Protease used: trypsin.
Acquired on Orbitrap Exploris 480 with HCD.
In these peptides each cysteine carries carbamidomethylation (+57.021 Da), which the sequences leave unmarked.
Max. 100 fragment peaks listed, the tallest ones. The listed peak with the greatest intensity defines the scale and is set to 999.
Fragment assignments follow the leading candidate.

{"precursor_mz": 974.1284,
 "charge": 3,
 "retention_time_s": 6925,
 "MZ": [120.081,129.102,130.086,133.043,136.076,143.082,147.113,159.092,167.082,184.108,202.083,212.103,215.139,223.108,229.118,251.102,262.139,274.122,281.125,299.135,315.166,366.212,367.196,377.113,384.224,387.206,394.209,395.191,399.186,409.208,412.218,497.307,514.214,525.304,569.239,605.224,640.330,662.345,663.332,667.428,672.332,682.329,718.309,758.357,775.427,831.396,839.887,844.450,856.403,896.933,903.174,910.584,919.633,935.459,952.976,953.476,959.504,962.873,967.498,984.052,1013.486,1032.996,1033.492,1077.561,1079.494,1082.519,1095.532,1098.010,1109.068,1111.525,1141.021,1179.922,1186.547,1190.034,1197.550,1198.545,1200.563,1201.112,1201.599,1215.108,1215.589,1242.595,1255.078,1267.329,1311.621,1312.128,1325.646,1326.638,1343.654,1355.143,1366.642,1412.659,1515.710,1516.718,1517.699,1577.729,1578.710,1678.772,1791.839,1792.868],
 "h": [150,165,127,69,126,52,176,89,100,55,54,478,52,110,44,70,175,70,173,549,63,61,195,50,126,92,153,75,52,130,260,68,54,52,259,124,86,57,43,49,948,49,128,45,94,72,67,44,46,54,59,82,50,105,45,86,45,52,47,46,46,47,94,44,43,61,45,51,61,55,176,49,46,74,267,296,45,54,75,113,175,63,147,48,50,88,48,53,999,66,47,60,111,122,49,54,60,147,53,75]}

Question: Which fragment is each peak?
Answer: 1343.654 y(10), 672.332 y(10)++, 299.135 b(3), 212.103 b(2), 1198.545 y(19)++, 412.218 b(4), 569.239 y(4), 1141.021 y(18)++, 147.113 y(1), 262.139 y(2), 281.125 b(3)-H2O, 129.102 y(1)-H2O, 394.209 b(4)-H2O, 120.081 immonium F, 1255.078 y(20)++, 1678.772 y(13), 409.208 y(3), 130.086 y(1)-NH3, 384.224 a(4), 136.076 immonium Y, 1516.718 y(12) M+1, 1515.710 y(12), 1033.492 y(16)++ M+1, 775.427 int PRFNFI, 387.206 int CLL, 1312.128 y(21)++ M+1, 640.330 b(6), 953.476 y(15)++ M+1, 395.191 b(4)-NH3, 1190.034 y(19)-NH3++, 274.122 int CL, 133.043 immonium C(cam), 497.307 a(5), 839.887 y(13)++, 1355.143 y(22)++, 315.166 int NSL, 1242.595 b(11), 662.345 int PRFNF, 184.108 a(2), 202.083 int NS, 1577.729 b(14), 1791.839 y(14), 1326.638 y(10)-NH3, 525.304 b(5), 1311.621 y(21)++, 377.113 int SEC, 682.329 y(5), 1325.646 y(10)-H2O, 1032.996 y(16)++, 856.403 b(8), 952.976 y(15)++, 758.357 y(12)++, 229.118 int ID, 663.332 y(10)-H2O++

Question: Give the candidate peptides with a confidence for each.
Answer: PNSLIDSECLLYGDPRFNFICFDK
Reliability: almost certain

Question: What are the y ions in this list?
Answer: y1, y2, y3, y4, y5, y10, y12, y13, y14, y15, y16, y18, y19, y20, y21 and y22.

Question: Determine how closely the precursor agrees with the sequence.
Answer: Theory gives m/z 974.1263; the error is then +2.1 ppm.